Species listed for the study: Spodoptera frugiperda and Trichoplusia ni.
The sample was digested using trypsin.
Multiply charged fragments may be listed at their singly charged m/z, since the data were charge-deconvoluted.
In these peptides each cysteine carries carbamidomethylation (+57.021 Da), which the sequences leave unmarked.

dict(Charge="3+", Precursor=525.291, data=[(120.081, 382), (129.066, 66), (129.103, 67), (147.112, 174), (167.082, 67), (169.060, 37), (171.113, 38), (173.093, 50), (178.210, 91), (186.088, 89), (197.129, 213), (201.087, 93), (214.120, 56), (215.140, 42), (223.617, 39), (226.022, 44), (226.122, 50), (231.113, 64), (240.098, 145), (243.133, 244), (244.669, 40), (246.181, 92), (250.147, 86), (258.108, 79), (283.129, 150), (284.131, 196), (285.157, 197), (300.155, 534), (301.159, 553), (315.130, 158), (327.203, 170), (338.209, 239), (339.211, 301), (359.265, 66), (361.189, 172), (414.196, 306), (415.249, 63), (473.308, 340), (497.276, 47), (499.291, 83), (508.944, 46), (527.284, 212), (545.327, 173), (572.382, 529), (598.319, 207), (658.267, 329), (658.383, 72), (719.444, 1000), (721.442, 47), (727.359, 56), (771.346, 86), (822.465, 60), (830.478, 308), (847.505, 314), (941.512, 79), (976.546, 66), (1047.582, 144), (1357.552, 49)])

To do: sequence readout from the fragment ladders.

From precursor m/z 525.291 and charge 3+, the neutral mass comes to 1572.851 Da.

y series from the C-terminal end, starting value H2O + H+ (19.018):
y1 147.112: +128.094 = K
y2 246.181: +99.069 = V
y3 359.265: +113.084 = L/I
y4 473.308: +114.043 = N
y5 572.382: +99.074 = V
y6 719.444: +147.062 = F
y7 847.505: +128.061 = Q
y8 976.546: +129.041 = E
y9 1047.582: +71.036 = A
End of the y ladder to MH+: 526.28 = residues left unassigned

b ladder from the N-terminus, baseline proton = 1.007:
b? 285.157: +284.150 = a gap that may be Q + R (this step gives no order)
b? 414.196: +129.039 = E
b? 527.284: +113.088 = L/I
b? 598.319: +71.035 = A
b? 727.359: +129.040 = E

Reading, N- to C-terminus: [284.150 Da]ELAEQFVNLVK (unresolved stretches are given as masses). Each L may be isoleucine.

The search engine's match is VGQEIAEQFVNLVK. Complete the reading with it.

284.150 Da is VGQ, whose residues add up to 284.148.
The peptide's calculated mass is 1572.851 Da.

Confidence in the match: 99%
Labelled peaks:
ion	m/z
y6	719.444
y5	572.382
Imm-F	120.081
y4	473.308
y7	847.505
y7-NH3	830.478
b4	414.196
int EI	243.133
b5	527.284
b6	598.319
b3	285.157
y1	147.112
int FVN	361.189
int VNL	327.203
int GQE	315.130
int QE-H2O	240.098
y9	1047.582
int AE	201.087
y2	246.181
int GQ	186.088
int QE	258.108
a2	129.103
y8	976.546
y3	359.265
b7	727.359
int VN	214.120
int AE-CO	173.093
int EI-CO	215.140